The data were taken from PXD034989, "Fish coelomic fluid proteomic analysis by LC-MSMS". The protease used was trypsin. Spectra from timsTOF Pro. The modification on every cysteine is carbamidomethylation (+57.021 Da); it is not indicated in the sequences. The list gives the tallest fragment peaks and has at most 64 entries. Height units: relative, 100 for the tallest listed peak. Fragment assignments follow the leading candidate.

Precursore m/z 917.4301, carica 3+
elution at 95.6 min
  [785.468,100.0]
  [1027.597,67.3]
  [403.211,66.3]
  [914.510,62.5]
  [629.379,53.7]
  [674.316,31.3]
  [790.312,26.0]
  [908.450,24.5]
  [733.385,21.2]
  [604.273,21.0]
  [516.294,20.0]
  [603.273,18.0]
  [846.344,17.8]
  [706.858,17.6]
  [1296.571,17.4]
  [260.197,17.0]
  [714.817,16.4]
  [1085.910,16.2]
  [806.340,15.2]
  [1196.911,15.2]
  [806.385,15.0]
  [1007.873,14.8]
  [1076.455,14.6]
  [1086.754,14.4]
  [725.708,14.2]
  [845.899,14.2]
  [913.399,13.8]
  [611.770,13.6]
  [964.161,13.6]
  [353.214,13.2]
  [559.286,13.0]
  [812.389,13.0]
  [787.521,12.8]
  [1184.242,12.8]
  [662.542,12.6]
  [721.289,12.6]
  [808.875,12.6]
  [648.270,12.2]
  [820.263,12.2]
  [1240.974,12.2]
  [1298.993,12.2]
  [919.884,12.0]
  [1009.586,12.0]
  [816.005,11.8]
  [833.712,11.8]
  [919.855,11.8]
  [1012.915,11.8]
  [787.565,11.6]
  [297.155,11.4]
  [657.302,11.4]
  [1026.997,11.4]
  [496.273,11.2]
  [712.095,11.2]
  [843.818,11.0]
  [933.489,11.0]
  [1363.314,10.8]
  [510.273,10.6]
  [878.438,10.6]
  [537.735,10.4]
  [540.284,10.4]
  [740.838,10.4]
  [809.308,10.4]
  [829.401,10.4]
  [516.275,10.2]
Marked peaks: y3 = 403.21; y4 = 516.29; b6 = 603.27; y5 = 629.38; b7 = 674.32; y7 = 785.47; y14-NH3^2 = 829.40; y8 = 914.51; y9-H2O = 1009.59; y9 = 1027.60; b10 = 1076.46
Putative IDs:
1. DYGGPLACQNSDCWVLEGVIIPMR (highly likely)
Formula: C119H184N32O37S3
Monoisotopic mass: 2749.2662 Da
Precursor mass error: +0.8 ppm
Matched intensity: 39%
Bonds covered: 9 of 23
Observed mass: 2749.268 Da
Stretches of unproven order: D1-L6, C8-N10, S11-V15, G18-V19, P22-R24